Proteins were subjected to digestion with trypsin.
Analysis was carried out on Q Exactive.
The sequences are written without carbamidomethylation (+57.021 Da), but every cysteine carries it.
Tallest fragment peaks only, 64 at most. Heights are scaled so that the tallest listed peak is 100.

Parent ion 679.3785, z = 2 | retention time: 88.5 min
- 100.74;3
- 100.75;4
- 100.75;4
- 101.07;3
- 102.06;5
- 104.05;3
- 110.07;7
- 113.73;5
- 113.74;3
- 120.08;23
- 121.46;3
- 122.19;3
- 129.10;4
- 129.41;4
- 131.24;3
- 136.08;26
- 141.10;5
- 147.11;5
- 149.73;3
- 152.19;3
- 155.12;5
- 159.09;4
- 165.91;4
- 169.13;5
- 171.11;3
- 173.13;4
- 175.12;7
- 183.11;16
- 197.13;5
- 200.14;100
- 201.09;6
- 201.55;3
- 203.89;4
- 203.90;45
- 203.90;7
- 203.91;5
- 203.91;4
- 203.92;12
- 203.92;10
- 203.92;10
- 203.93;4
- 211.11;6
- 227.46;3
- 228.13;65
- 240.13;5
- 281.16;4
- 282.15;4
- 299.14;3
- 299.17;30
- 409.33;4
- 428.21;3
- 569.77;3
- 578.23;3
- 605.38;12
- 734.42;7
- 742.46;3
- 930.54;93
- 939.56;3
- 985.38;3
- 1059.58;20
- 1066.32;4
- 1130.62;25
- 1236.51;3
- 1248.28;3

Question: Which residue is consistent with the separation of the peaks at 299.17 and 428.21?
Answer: It works out to 129.04, which fits glutamate (E) (residue mass 129.04).

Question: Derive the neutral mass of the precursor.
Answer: The neutral mass is 1356.742 Da, from (m/z − 1.00728) × 2.

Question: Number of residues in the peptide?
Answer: It contains 12 residues.

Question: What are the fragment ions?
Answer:
102.06 Imm-E
120.08 Imm-F
169.13 internal PV-CO
175.12 y1+
197.13 internal PV
200.14 a2+
201.09 internal AE
211.11 b2-NH3+
228.13 b2+
281.16 b3-H2O+
282.15 b3-NH3+
299.17 b3+
428.21 b4+
605.38 y5+
734.42 y6+
930.54 y8+
1059.58 y9+
1130.62 y10+

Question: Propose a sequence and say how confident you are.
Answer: NLAEPVEALFVR
Posterior probability: 0.99

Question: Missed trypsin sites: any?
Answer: None were missed.